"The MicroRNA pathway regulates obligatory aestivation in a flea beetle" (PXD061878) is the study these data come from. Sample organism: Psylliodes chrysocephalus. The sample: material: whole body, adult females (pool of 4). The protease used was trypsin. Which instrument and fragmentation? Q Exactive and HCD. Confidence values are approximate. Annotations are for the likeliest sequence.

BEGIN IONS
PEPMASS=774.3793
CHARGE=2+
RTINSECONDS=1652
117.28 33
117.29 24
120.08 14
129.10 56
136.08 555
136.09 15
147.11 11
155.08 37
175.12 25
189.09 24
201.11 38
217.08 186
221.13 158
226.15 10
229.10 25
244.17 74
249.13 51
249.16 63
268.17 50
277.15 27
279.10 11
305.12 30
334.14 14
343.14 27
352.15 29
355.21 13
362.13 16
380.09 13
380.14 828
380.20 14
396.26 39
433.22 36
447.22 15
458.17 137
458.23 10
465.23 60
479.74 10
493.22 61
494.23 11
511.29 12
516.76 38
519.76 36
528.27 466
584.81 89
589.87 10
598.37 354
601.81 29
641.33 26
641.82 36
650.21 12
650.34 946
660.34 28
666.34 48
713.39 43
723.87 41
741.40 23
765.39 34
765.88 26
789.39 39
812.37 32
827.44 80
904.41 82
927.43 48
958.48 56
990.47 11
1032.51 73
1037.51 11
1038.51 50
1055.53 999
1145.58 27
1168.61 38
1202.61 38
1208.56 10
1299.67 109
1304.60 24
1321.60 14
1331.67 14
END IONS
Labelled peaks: y1-H2O at 129.10, imm Y at 136.08, y1 at 147.11, a2 at 189.09, int. PM-CO at 201.11, b2 at 217.08, y2-H2O at 226.15, int. PM at 229.10, y2 at 244.17, int. YL-CO at 249.16, int. YL at 277.15, int. DY at 279.10, int. PMN at 343.14, a3 at 352.15, int. PTR at 355.21, b3-H2O at 362.13, b3 at 380.14, int. PMND at 458.17, y8^2+ at 479.74, y9-NH3^2+ at 519.76, y9^2+ at 528.27, y10^2+ at 584.81, y5 at 598.37, y11^2+ at 666.34, y6 at 713.39, y7 at 827.44, y8 at 958.48, y9-H2O at 1037.51, y9-NH3 at 1038.51, y9 at 1055.53, y10 at 1168.61, b11 at 1304.60, y11 at 1331.67
Leading candidate: TDYLPMNDPTRPK, 0.99
Modifications: none
Theoretical neutral mass: 1546.7450 Da
Error: -0.6 ppm
Matched intensity: 64%
Bond coverage: 9 of 12
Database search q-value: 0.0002
Source protein: NADH dehydrogenase [ubiquinone] 1 alpha subcomplex subunit 12 (PSYICH_LOCUS12754, A0A9P0D4X7)
Taxon: Psylliodes chrysocephalus
Precursor neutral mass: 1546.744 Da
Probable co-eluting peptide: TFPGLKDENIGNSR (2+), giving y1 at 175.12, y4 at 433.22, y6 at 660.34, y7 at 789.39, y8 at 904.41, y9 at 1032.51, y10 at 1145.58, y11 at 1202.61, y12 at 1299.67